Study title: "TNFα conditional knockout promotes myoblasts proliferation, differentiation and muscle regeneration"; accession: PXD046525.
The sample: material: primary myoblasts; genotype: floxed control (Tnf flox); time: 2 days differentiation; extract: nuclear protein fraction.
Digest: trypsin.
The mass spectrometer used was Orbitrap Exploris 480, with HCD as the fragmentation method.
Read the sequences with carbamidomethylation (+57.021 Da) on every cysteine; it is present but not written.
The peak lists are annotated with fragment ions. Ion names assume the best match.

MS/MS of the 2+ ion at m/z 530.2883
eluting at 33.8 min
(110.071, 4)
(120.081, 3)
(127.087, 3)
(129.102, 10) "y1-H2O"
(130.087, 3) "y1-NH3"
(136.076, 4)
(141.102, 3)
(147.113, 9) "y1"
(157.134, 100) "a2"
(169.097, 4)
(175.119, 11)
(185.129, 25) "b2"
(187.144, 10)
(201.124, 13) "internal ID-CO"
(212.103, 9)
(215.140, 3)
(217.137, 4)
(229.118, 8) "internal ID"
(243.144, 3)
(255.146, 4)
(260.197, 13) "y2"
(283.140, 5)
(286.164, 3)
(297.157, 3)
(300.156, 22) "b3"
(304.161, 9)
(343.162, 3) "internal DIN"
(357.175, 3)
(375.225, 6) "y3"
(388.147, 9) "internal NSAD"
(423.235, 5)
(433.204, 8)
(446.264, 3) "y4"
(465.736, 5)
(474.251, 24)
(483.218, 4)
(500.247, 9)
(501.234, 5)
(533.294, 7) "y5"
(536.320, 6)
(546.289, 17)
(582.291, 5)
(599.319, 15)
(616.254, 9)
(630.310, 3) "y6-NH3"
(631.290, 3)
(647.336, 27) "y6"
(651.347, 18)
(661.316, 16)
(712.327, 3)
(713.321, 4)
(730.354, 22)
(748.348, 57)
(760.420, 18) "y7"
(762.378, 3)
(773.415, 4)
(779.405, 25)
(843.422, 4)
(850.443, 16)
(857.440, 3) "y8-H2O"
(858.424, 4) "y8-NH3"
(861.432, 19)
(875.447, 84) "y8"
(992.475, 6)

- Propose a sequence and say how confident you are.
  AIDINSADIK - near certain, 99%

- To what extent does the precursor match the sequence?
  By calculation the m/z is 530.2877, which means an error of +1.2 ppm.

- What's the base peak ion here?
  mz=157.134; ion=a2; description=the first 2 residues (AI), charge 1+, minus CO

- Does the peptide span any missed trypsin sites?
  Missed cleavages: none.